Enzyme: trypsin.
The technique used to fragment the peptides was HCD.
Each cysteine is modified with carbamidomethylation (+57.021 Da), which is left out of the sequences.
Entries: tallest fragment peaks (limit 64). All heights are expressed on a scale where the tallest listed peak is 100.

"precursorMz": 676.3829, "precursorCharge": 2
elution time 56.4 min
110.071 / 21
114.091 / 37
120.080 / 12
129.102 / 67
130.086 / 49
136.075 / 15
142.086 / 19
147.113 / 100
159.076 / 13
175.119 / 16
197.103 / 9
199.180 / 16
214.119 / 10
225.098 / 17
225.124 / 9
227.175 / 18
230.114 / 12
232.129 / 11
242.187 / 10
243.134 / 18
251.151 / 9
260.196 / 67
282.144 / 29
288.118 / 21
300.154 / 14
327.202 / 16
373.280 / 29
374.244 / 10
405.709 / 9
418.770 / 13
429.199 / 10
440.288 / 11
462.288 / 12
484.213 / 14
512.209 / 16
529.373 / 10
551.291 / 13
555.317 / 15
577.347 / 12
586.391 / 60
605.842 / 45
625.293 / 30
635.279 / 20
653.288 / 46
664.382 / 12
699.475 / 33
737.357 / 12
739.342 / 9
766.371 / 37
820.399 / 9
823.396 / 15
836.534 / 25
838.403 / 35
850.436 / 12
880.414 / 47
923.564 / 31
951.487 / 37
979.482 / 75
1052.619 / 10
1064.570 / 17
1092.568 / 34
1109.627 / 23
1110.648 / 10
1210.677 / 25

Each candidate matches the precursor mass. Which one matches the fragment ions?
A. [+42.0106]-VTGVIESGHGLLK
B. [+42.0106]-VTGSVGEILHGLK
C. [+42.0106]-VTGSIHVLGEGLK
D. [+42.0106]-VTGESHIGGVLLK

Option D, [+42.0106]-VTGESHIGGVLLK.

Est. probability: 0.99
Assignments: [(147.113, "y1"), (979.482, "b10"), (260.196, "y2"), (129.102, "y1-H2O"), (586.391, "y6"), (130.086, "y1-NH3"), (880.414, "b9"), (653.288, "b6"), (605.842, "y12++"), (114.091, "a1"), (951.487, "a10"), (766.371, "b7"), (1092.568, "b11"), (699.475, "y7"), (923.564, "y9"), (625.293, "a6"), (282.144, "b3-H2O"), (373.280, "y3"), (1210.677, "y12"), (836.534, "y8"), (1109.627, "y11"), (110.071, "immonium H"), (288.118, "TGE internal"), (635.279, "b6-H2O"), (142.086, "b1"), (227.175, "LL internal"), (243.134, "b2"), (1064.570, "a11"), (225.098, "SH internal"), (199.180, "LL-CO internal"), (327.202, "IGGV internal"), (823.396, "b8"), (555.317, "y11++"), (300.154, "b3"), (418.770, "y8++"), (159.076, "TG internal"), (462.288, "y9++"), (529.373, "y5"), (214.119, "GGV internal"), (242.187, "y2-H2O"), (429.199, "b4"), (225.124, "b2-H2O"), (251.151, "HI internal"), (197.103, "SH-CO internal")]